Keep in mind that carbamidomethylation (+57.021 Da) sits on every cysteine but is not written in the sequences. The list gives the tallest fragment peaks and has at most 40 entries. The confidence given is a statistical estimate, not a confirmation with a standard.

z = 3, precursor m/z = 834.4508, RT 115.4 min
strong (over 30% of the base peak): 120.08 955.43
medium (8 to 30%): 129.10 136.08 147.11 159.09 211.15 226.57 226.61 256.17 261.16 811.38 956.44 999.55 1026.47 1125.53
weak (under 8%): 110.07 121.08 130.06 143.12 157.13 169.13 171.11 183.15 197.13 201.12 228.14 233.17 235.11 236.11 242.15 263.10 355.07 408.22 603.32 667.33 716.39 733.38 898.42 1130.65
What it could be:
1. AALAEFISTLIFVVAGSGSGMAFNK [firm]
Modified residues: none
Monoisotopic mass: 2500.3036 Da
Mass error: +10.8 ppm
Matched intensity: 60%
Bonds covered: 13 of 24
Measured neutral mass: 2500.331 Da
Explained peaks: 120.08 immonium F, 129.10 y1-H2O, 143.12 VA-CO internal, 147.11 y1, 171.11 VA internal, 201.12 IS internal, 228.14 VAG internal, 256.17 b3, 261.16 y2, 408.22 y3, 603.32 b6, 667.33 y6, 716.39 b7, 811.38 y8, 898.42 y9, 955.43 y10, 999.55 b10-H2O, 1026.47 y11, 1125.53 y12, 1130.65 b11

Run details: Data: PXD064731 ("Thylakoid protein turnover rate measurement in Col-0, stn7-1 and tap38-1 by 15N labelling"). Taxonomy: Arabidopsis thaliana. For digestion, trypsin was used. Setup: Orbitrap Exploris 240, HCD.